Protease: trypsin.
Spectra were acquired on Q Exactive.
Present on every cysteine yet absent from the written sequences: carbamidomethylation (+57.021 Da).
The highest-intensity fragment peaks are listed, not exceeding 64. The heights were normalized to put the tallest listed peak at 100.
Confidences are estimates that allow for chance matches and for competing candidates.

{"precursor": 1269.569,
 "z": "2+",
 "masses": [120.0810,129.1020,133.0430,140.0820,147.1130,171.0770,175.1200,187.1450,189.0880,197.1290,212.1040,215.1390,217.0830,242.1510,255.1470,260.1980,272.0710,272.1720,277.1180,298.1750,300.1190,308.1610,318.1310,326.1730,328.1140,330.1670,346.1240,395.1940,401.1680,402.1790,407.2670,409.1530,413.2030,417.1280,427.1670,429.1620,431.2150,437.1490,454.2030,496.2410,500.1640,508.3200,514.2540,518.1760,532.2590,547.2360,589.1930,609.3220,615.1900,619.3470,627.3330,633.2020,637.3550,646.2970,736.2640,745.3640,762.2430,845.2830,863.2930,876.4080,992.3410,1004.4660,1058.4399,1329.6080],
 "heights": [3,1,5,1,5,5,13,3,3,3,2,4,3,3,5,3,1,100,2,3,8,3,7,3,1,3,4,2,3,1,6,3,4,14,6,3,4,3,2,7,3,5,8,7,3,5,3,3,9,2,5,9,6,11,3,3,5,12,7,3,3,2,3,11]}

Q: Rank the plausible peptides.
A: TSELTLQCFEPNNQMVVCDPR, confident, 99%

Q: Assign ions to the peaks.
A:
| m/z | ion |
|---|---|
| 120.0810 | imm F |
| 133.0430 | imm C(cam) |
| 171.0770 | b2-H2O |
| 175.1200 | y1 |
| 187.1450 | internal-LT-CO |
| 189.0880 | b2 |
| 197.1290 | internal-LT-H2O |
| 212.1040 | internal-PN |
| 215.1390 | internal-LT |
| 217.0830 | internal-SE |
| 242.1510 | internal-LQ |
| 255.1470 | y2-NH3 |
| 272.1720 | y2 |
| 277.1180 | internal-FE |
| 300.1190 | b3-H2O |
| 318.1310 | b3 |
| 330.1670 | internal-SEL |
| 402.1790 | internal-LQC |
| 413.2030 | b4-H2O |
| 431.2150 | b4 |
| 437.1490 | internal-CFE |
| 454.2030 | internal-PNNQ |
| 514.2540 | b5-H2O |
| 532.2590 | b5 |
| 547.2360 | y4 |
| 627.3330 | b6-H2O |
| 646.2970 | y5 |
| 745.3640 | y6 |
| 876.4080 | y7 |
| 1004.4660 | y8 |
| 1329.6080 | y11 |

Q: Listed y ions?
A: y1, y2, y4, y5, y6, y7, y8 and y11.

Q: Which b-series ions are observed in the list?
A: b2, b3, b4 and b5.